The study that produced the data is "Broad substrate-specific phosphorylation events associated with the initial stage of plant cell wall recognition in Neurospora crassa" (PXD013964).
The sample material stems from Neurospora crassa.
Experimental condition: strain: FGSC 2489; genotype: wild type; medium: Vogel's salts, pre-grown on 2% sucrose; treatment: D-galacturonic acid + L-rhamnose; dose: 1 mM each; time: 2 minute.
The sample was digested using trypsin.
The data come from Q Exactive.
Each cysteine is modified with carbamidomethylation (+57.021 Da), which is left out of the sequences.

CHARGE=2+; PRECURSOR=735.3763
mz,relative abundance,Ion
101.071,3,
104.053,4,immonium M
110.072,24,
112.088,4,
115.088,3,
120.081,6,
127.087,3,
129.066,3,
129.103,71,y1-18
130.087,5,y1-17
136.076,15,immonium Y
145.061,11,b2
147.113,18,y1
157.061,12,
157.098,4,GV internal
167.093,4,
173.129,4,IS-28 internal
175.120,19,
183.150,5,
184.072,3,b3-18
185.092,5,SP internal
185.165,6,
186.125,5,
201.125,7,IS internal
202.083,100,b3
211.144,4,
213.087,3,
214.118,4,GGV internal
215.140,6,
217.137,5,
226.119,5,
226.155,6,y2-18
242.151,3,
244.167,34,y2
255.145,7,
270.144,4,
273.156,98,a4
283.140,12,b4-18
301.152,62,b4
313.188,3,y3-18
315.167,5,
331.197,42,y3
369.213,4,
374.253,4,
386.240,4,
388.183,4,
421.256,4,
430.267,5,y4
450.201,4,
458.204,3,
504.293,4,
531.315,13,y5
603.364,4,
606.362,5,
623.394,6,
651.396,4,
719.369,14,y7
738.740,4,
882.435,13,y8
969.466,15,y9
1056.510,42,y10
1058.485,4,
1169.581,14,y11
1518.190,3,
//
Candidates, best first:
* SGGVISSYGMTVSPK | 90%
Modifications: none
Calculated mass: 1468.7232 Da
Cleavages seen: 12 of 14
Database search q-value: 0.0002
Taxon: Neurospora crassa
Measured neutral mass: 1468.738 Da
Residues the ladder does not order: S1-G2, G9-M10